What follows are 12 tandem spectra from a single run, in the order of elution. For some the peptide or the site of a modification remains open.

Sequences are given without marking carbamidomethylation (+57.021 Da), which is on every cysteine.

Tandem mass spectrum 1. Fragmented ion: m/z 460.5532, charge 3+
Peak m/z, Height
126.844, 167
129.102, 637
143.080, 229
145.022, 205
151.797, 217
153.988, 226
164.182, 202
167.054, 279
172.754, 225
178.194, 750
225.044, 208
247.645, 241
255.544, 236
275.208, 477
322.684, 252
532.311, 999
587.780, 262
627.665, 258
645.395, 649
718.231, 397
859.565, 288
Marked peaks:
532.311	y5
645.395	y6
129.102	y1-H2O
275.208	y2
718.231	b7-NH3
143.080	b2
Likeliest peptide: AAM[Oxidation]DNSEIAGEKK
ID confidence: fairly confident, 90%
Mods: oxidation on M3
Formula: C55H94N16O23S
Theoretical neutral mass: 1378.6398 Da
Mass error: -1.5 ppm
Intensity explained: 46%
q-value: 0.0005
Residues the ladder does not order: M3-E7, A9-E11

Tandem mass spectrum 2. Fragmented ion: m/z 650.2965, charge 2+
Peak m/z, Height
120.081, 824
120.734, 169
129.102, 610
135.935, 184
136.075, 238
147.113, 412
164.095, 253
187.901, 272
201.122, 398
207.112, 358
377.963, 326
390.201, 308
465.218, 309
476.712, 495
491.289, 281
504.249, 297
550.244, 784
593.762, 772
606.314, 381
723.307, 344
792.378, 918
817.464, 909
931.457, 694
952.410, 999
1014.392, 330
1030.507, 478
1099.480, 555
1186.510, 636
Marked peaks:
952.410	y8
792.378	y7
120.081	immonium F
550.244	y9++
593.762	y10++
1186.510	y10
129.102	y1-H2O
1099.480	y9
476.712	y8++
147.113	y1
201.122	b2
606.314	y5
491.289	y4
Likeliest peptide: ISFCADDKTDK
ID confidence: confident, 99%
Mods: only the fixed ones
Formula: C54H86N14O21S
Theoretical neutral mass: 1298.5813 Da
Mass error: -2.2 ppm
Intensity explained: 60%
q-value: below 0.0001
Residues the ladder does not order: A5-D6, K8-D10

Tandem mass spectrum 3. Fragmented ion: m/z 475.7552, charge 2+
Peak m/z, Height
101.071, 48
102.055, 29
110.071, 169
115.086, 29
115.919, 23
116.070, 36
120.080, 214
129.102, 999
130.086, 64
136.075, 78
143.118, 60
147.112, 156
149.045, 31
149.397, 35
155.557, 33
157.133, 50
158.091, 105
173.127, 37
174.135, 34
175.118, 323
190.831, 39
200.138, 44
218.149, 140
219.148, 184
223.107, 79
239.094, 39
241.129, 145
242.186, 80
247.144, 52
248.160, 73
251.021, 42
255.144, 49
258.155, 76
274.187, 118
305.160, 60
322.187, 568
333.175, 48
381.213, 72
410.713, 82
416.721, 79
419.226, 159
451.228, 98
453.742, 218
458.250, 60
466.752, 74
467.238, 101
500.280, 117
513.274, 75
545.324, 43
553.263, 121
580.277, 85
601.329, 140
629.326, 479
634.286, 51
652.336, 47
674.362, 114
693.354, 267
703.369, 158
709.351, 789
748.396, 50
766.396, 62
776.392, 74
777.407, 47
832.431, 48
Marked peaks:
322.187	y2
629.326	b5
175.118	y1
693.354	y5
120.080	immonium F
241.129	b2-NH3
601.329	a5
500.280	b4
158.091	y1-NH3
467.238	p-NH3++
451.228	y3
580.277	y4
416.721	y6-NH3++
258.155	b2
776.392	b6
466.752	p-H2O++
305.160	y2-NH3
748.396	a6
832.431	y6-NH3
102.055	immonium E
Likeliest peptide: TRLEEFR
ID confidence: confident, 99%
Mods: none
Formula: C41H67N13O13
Theoretical neutral mass: 949.4981 Da
Mass error: -2.4 ppm
Intensity explained: 39%
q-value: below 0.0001
Residues the ladder does not order: T1-R2

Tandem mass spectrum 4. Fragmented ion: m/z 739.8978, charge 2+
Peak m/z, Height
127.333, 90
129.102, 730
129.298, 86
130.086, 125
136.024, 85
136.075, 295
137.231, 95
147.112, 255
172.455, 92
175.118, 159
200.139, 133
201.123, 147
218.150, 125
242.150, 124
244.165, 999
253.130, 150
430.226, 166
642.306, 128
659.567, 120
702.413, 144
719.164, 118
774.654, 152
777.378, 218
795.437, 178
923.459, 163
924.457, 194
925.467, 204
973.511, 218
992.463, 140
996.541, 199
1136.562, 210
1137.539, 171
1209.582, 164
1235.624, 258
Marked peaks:
244.165	y2
129.102	y1-H2O
136.075	immonium Y
1235.624	b10
147.112	y1
973.511	b8
777.378	b6
1136.562	b9
702.413	y6
130.086	y1-NH3
Likeliest peptide: KYQEEVPVYVPK
ID confidence: fairly confident, 90%
Mods: none
Formula: C70H107N15O20
Theoretical neutral mass: 1477.7817 Da
Mass error: -0.4 ppm
Intensity explained: 51%
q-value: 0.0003
Residues the ladder does not order: K1-V6, P7-V8

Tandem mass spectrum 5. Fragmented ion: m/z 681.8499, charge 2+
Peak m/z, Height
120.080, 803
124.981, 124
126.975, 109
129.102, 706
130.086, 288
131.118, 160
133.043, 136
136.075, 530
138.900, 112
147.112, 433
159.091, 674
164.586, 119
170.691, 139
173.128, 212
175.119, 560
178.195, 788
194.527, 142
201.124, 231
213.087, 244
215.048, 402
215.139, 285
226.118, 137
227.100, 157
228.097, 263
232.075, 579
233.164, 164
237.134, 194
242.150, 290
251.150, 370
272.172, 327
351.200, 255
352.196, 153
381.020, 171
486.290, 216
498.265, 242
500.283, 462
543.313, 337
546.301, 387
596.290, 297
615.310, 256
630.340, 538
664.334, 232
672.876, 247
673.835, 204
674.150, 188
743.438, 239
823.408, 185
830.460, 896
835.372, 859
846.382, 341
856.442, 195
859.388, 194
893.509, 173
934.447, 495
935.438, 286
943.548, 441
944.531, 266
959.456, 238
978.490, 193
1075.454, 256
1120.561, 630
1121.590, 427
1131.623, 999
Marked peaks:
1131.623	y11
830.460	y8
129.102	y1-H2O
232.075	b2
630.340	y6
943.548	y9
147.112	y1
543.313	y5
130.086	y1-NH3
486.290	y4
859.388	b9-H2O
133.043	immonium C(cam)
Likeliest peptide: ACSTLSLSGPELK
ID confidence: confident, 99%
Mods: only the fixed ones
Formula: C57H99N15O21S
Theoretical neutral mass: 1361.6861 Da
Mass error: -0.6 ppm
Intensity explained: 27%
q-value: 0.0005
Residues the ladder does not order: A1-C2, S3-T4, S6-L7, P10-L12

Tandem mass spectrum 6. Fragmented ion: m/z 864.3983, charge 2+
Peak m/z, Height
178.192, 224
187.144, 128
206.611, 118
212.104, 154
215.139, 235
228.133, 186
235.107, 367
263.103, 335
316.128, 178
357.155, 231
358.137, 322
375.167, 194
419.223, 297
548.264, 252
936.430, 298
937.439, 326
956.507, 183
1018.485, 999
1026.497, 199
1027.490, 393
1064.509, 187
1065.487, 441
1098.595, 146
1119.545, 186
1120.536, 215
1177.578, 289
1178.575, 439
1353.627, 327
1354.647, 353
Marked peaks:
1018.485	y10
1353.627	y13
358.137	b3-NH3
419.223	y5
548.264	y6
357.155	b3-H2O
375.167	b3
1119.545	y11
212.104	b2
Likeliest peptide: NPYSFTPMLEEGAGSK
ID confidence: fairly confident, 90%
Mods: none
Formula: C76H114N18O26S
Theoretical neutral mass: 1726.7872 Da
Mass error: -3.0 ppm
Intensity explained: 36%
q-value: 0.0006
Residues the ladder does not order: N1-P2, S4-F5, P7-E10, G12-K16

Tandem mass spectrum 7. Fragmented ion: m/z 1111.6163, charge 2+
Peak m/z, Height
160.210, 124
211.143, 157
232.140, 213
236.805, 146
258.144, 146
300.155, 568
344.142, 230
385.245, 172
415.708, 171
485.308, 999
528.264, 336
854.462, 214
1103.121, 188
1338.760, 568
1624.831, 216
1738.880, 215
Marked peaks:
485.308	y4
300.155	b3
1338.760	y12
528.264	b5
344.142	int. DID
1624.831	b15
211.143	int. PL
258.144	y2-NH3
Likeliest peptide: ALDIDLDKPLADSEKLPIQK
ID confidence: fairly confident, 90%
Mods: none
Formula: C99H168N24O33
Theoretical neutral mass: 2221.2206 Da
Mass error: -1.1 ppm
Intensity explained: 69%
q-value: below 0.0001
Residues the ladder does not order: A1-D3, I4-D5, L6-K8, P9-K15, P17-K20

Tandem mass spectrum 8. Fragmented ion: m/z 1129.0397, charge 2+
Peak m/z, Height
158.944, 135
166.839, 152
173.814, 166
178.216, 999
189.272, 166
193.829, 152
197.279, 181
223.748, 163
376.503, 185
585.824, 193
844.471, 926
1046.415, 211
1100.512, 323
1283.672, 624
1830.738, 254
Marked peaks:
844.471	y7
1283.672	y11
Likeliest peptide: ENTQASVEDPLNDPSLVCIR
ID confidence: tentative, 60%
Other possibilities: something else (tentative, 40%)

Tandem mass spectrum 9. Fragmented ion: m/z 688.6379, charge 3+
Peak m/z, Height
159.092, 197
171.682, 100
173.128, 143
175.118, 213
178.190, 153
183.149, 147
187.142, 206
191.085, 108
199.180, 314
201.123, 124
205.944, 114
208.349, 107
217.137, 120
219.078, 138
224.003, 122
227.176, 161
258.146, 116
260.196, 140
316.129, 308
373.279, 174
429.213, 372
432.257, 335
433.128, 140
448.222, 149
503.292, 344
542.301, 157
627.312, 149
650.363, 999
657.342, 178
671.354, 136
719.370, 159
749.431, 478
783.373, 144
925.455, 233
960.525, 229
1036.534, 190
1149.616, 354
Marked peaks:
650.363	y6
749.431	y7
503.292	y5
432.257	y4
175.118	y1
173.128	a2
201.123	b2
258.146	int. VGT
Likeliest peptide: VTMNDEDMDTYVFAVGTR
ID confidence: fairly confident, 90%
Mods: none
Formula: C87H134N22O32S2
Theoretical neutral mass: 2062.8976 Da
Mass error: -2.8 ppm
Intensity explained: 35%
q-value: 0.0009
Residues the ladder does not order: V1-T2, M3-Y11, V15-T17

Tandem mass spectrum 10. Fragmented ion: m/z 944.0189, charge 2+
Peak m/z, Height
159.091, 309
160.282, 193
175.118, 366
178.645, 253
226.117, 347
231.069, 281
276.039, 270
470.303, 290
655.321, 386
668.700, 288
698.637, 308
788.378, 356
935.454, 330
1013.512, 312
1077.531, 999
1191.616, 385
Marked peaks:
1077.531	y9
655.321	y5
175.118	y1
226.117	b3-H2O
470.303	b5
Likeliest peptide: VSGILVQLPLPDHVDER
ID confidence: fairly confident, 90%
Mods: none
Formula: C84H139N23O26
Theoretical neutral mass: 1886.0262 Da
Mass error: -1.5 ppm
Intensity explained: 42%
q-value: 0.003
Residues the ladder does not order: V1-L5, V6-L8, P9-D12, H13-E16

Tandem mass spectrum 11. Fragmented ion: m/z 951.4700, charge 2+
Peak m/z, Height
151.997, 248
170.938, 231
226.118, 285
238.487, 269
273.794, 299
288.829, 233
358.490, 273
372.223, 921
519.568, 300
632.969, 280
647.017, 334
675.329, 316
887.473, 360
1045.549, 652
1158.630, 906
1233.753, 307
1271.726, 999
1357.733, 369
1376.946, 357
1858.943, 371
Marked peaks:
1271.726	y12
372.223	y3
1158.630	y11
1045.549	y10
887.473	y8
675.329	y6
226.118	int. PQ
Likeliest peptide: DEDDGVILSAIVSTDPQK
ID confidence: fairly confident, 90%
Mods: none
Formula: C80H132N20O33
Theoretical neutral mass: 1900.9266 Da
Mass error: -0.6 ppm
Intensity explained: 53%
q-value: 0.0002
Residues the ladder does not order: D1-V6, S9-A10, I11-V12, S13-D15, P16-K18

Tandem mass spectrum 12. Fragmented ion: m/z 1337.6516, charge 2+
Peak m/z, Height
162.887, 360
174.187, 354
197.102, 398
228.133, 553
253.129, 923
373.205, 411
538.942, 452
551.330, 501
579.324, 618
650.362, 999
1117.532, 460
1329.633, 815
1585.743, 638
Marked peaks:
650.362	b6
1585.743	y12
579.324	b5
228.133	b2
551.330	a5
Likeliest peptide: NIITHAPNLDNIELYWNSYNNR
ID confidence: tentative, 60%
Other possibilities: something else (tentative, 40%)

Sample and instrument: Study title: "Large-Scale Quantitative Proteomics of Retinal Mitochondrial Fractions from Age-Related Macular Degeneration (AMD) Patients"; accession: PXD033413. The origin of the sample is Homo sapiens. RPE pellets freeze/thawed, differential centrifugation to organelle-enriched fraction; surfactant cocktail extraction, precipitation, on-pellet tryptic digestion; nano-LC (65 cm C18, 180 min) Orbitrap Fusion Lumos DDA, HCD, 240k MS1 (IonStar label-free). The sample: material: retinal pigment epithelium, organelle-enriched fraction; clinical group: early AMD (Minnesota Grading System stage 2). The protease used was trypsin. MS/MS acquired on Orbitrap Fusion Lumos.